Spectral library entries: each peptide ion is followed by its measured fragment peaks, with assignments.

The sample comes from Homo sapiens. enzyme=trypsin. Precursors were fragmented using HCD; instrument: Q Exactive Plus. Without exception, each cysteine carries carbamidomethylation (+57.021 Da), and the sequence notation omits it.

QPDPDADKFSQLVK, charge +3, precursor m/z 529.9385
101.071 16 a1
102.055 8
110.071 11
120.081 42 immonium F
129.102 100 y1-H2O
130.086 43 y1-NH3
136.076 13
143.118 6
147.113 73 y1
157.133 15
159.076 5
169.133 10
173.092 7
173.128 4
175.119 22
181.097 32
185.092 12
185.128 13
185.164 6
187.071 4
187.144 8
197.128 12
199.107 29
200.139 7
201.123 7
208.108 17 b2-H2O
209.092 58 b2-NH3
213.087 23
215.139 14
216.097 10
218.150 42
221.128 49
226.118 12 b2
227.102 27
234.144 5
242.150 4
244.128 6
246.181 23 y2
249.123 7
251.150 6
271.176 5
284.125 7 internal PDA
284.196 20
288.203 12
292.678 12
312.191 52
323.134 20 b3-H2O
324.116 7 b3-NH3
328.114 9 internal DPD
329.181 11 internal SQL
359.265 7 y3
363.165 4 internal FSQ
373.281 5
383.227 12
399.149 11 internal DPDA
405.727 16
416.560 6 y11(3+)
425.263 9 y7(2+)
428.242 5
463.756 6
476.250 7 internal FSQL
482.776 5 y8(2+)
487.301 14
489.718 5
511.326 9
512.322 4
518.298 14 y9(2+)
523.934 12 prec-H2O(3+)
527.247 4 internal PDADK
535.214 27 b5-H2O
536.208 10
550.752 5
563.304 6
574.355 29 y5
575.368 6
575.809 13 y10(2+)
584.351 70
602.325 25
606.255 12 b6-H2O
615.329 5 y11-H2O(2+)
624.335 47 y11(2+)
648.810 7
681.848 7 y12(2+)
713.394 7
715.409 10
721.278 29 b7-H2O
721.422 40 y6
738.305 8
772.429 18
810.446 47
849.368 8 b8-H2O
849.520 9 y7
864.432 15
873.479 21
944.521 6
963.494 4
964.544 6 y8
1002.483 5
1035.575 6 y9
1150.602 5 y10
Probability correct: 0.99

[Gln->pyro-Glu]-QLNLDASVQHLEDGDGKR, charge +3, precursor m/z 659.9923
101.071 6 immonium Q
102.055 6 immonium E
110.072 8 immonium H
120.081 11
129.102 19
130.086 8
132.077 10
136.076 7
147.113 15
158.092 8 y1-NH3
159.113 5
171.149 34
175.119 87 y1
185.128 4
189.087 7
197.128 26 a2
199.143 10
199.180 8
200.139 13 internal LN-CO
201.123 27 internal LD-CO
204.134 6
215.139 21 internal LE-CO
225.123 24 b2
227.175 5
228.134 12 internal LN
229.118 20 internal LD
240.134 6 internal ASV-H2O
243.133 26 internal LE
256.092 5 internal DAS-H2O
258.143 11 internal ASV
269.124 9
274.102 5 internal DAS
275.080 21
275.171 12
284.159 10
286.139 5
287.135 13
288.203 5
294.144 6
297.155 7
300.155 4 internal LDA
302.170 5
331.196 7
339.166 100 b3
355.161 7
360.103 5
360.234 28 y3
368.229 13
373.208 7
385.256 6
388.165 9
390.198 10
400.217 16
407.228 7
424.254 8 a4
452.251 9 b4
485.252 7
503.279 6
513.749 12 y9(2+)
530.330 14
532.282 20 y5
550.250 7 b5-NH3
567.279 5 b5
568.774 11 y10-H2O(2+)
569.273 14 y10-H2O(2+) iso1
577.780 6 y10(2+)
599.349 6
627.313 6 y11(2+)
634.324 5
636.343 5
638.288 5
641.360 26
642.362 45
643.348 9
647.309 12 y6
648.315 14
670.830 20 y12(2+)
706.347 28 y13(2+)
746.368 6
749.349 8
754.854 8 y14-H2O(2+)
755.358 11 y14-H2O(2+) iso1
761.391 9
763.862 45 y14(2+)
776.352 23 y7
820.390 21
820.905 7
832.433 5
833.442 6
889.435 25 y8
933.470 19
946.519 6
991.529 5
1005.456 7
1017.557 5
1026.492 24 y9
1046.554 10
1120.492 32
1154.547 8 y10
1220.556 5
Probability correct: 0.99